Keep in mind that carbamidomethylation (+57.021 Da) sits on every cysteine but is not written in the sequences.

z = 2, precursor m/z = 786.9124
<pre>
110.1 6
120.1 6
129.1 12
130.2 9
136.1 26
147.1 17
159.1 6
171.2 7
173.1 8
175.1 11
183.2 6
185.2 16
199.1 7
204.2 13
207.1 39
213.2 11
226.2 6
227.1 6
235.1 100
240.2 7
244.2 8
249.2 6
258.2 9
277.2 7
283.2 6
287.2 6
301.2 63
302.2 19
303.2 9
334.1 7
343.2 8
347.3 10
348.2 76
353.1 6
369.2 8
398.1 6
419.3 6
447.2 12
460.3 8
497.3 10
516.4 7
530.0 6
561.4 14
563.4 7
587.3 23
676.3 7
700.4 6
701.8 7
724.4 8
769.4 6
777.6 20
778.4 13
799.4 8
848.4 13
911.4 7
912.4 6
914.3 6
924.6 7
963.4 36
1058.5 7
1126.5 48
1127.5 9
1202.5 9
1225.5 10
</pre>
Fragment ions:
y1	175.1
y3	419.3
y5	587.3
y6	724.4
y8	924.6
y10	1202.5
y12(2+)	701.8
b2	171.2
b3	258.2
b3-18	240.2
b4-18	353.1
b5-18	516.4
a4	343.2
imm. H	110.1
imm. Y	136.1
Best hit: VASIYDSLHPAMLR [90%]
Mass error: -1.7 ppm | Intensity explained: 16% | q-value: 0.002 | Neutral mass: 1571.810 Da

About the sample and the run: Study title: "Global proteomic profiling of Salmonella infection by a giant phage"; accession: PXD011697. Sample from Salmonella phage SPN3US. The peptides come from proteins digested with trypsin. Which instrument? Orbitrap Fusion Lumos. Fragment tolerance: 0.5 m/z.